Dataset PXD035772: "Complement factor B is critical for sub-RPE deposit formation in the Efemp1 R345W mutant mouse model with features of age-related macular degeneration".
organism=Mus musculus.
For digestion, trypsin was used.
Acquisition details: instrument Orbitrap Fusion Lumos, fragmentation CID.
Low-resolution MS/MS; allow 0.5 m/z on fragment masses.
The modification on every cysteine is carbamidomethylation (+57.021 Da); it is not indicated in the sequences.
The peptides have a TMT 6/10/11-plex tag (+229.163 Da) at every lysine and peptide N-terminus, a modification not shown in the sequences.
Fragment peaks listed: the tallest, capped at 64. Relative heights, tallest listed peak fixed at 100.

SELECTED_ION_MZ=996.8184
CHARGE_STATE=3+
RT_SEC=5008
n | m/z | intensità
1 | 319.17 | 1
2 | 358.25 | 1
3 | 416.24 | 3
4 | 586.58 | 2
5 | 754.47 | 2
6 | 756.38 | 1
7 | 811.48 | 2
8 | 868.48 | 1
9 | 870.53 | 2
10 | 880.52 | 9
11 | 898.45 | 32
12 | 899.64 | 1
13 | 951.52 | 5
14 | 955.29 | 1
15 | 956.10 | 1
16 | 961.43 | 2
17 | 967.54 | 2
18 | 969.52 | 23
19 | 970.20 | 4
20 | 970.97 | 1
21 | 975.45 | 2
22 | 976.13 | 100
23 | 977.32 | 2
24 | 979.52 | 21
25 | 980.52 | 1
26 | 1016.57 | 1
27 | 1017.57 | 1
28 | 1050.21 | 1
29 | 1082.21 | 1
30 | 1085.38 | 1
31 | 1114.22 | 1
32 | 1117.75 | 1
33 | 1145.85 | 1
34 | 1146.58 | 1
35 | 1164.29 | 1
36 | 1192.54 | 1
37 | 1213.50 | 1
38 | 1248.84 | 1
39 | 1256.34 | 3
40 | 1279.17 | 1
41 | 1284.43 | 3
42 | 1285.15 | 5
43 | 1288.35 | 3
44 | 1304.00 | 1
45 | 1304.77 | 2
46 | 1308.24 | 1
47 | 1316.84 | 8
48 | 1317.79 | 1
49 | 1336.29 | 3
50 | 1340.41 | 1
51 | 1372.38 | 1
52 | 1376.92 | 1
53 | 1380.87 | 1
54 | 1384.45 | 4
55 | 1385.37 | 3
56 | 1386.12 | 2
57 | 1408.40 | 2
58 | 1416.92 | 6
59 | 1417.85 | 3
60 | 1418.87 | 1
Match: no reliable match
Precursor neutral mass: 2987.433 Da